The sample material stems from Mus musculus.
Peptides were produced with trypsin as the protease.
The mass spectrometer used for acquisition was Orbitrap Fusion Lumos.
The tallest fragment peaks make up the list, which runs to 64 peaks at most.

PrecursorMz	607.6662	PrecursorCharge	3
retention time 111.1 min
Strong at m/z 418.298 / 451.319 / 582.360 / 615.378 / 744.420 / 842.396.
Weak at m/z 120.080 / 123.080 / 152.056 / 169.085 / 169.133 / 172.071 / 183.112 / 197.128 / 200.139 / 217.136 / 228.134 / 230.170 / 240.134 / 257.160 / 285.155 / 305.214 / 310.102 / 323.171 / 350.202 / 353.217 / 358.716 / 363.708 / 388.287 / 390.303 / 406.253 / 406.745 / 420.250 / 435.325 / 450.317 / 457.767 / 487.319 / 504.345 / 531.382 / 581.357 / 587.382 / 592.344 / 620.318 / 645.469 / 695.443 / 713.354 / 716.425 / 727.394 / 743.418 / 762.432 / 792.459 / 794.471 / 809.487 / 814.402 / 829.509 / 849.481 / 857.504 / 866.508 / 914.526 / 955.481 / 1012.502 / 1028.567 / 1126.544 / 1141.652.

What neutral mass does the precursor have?
Multiplying (m/z − 1.00728) by 3 gives a neutral mass of 1819.977 Da.

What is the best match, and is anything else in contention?
(tmtpro)-IS(ph)QEIGNLMK(tmtpro) [99%]

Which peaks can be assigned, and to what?
172.071 -> internal GN, 200.139 -> internal NL-28, 228.134 -> internal NL, 285.155 -> internal IGN, 305.214 -> cleaved tag, 390.303 -> a1, 418.298 -> b1, 451.319 -> y1, 487.319 -> b2-98, 582.360 -> y2, 615.378 -> b3-98, 695.443 -> y3, 713.354 -> b3, 744.420 -> b4-98, 792.459 -> y4-17, 809.487 -> y4, 814.402 -> a4, 842.396 -> b4, 849.481 -> y5-17, 857.504 -> b5-98, 866.508 -> y5, 914.526 -> b6-98, 955.481 -> b5, 1012.502 -> b6, 1028.567 -> b7-98, 1126.544 -> b7, 1141.652 -> b8-98

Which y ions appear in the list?
y1, y2, y3, y4 and y5.

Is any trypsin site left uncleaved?
None present.